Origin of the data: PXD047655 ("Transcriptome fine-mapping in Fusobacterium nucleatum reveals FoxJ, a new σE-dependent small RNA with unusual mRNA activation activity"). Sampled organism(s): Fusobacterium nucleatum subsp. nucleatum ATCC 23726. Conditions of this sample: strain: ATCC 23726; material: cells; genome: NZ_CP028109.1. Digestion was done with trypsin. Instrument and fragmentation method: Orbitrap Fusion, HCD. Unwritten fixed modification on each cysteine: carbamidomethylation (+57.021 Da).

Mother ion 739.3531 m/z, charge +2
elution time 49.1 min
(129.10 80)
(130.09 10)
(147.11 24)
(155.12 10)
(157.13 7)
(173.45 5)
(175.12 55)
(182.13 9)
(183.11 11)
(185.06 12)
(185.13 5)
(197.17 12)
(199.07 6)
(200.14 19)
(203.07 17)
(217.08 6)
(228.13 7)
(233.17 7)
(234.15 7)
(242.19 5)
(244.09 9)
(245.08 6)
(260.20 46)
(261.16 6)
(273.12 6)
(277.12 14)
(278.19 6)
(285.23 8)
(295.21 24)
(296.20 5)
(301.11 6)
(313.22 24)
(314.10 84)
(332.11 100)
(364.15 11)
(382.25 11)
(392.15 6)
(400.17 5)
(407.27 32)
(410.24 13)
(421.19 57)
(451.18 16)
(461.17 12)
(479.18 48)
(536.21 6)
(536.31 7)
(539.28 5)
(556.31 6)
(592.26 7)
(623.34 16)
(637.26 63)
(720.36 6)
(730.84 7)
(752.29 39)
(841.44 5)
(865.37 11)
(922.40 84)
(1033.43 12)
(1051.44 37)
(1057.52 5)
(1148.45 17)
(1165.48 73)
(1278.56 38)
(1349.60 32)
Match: KAINEGIDTDMDR, probability 0.99
Modified residues: none
Matched intensity: 67%
Bonds covered: 11 of 12
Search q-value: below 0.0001
Protein match: Enoyl-CoA hydratase/isomerase family protein (crt, D5RAC1)
Position in protein: 209-221
Species: Fusobacterium nucleatum
Measured neutral mass: 1476.692 Da
Fragment matches: 332.11: internal DTD | 922.40: y8+ | 314.10: internal DTD-H2O | 1165.48: y10+ | 637.26: y5+ | 421.19: y3+ | 175.12: y1+ | 752.29: y6+ | 1278.56: y11+ | 1051.44: y9+ | 1349.60: y12+ | 313.22: b3+ | 295.21: b3-H2O+ | 200.14: b2+ | 1148.45: y10-NH3+ | 410.24: b4-NH3+ | 1033.43: y9-H2O+ | 183.11: b2-NH3+ | 865.37: y7+ | 182.13: b2-H2O+ | 244.09: internal NE | 285.23: a3+ | 157.13: internal AI-CO | 730.84: precursor-NH3++ | 228.13: internal IN | 199.07: internal DT-H2O | 536.21: y4+ | 273.12: y2-NH3+ | 301.11: internal NEG | 556.31: b5+ | 217.08: internal DT | 841.44: b8+ | 539.28: b5-NH3+ | 296.20: b3-NH3+ | 1057.52: b10+ | 185.13: internal AI